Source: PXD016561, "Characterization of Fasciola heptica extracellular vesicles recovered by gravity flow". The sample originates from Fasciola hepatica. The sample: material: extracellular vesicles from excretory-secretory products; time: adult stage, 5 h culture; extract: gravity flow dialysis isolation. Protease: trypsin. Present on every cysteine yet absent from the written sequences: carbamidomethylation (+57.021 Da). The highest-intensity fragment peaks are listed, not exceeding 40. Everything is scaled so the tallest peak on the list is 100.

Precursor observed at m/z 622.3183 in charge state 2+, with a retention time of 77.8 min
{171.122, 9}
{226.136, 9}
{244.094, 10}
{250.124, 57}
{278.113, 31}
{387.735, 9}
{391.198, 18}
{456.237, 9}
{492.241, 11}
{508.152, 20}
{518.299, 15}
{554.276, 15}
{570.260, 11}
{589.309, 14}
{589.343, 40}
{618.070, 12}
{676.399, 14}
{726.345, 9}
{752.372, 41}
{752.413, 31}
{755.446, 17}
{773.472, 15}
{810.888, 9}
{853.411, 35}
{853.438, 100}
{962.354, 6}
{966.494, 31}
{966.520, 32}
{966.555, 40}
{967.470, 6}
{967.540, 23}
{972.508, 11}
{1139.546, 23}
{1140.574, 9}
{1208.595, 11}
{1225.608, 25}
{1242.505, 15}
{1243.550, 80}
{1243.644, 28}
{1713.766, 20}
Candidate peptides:
#1 NYLTYATLER: 0.90
PTMs: none; Formula: C56H86N14O18; Precursor error: -1.9 ppm; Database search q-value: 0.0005; Protein: Transient receptor potential cation channel subfamily M member 2 (D915_001139, A0A4E0RJQ9); Residues: 691-700; Protein's organism: Fasciola hepatica; Observed mass: 1242.622 Da; Residues whose order the peaks leave open: N1-Y2, Y5-A6, T7-R10
Peaks accounted for: y7 = 853.44, y8 = 966.52, b2 = 278.11, b3 = 391.20, y4 = 518.30, b4 = 492.24, b6 = 726.35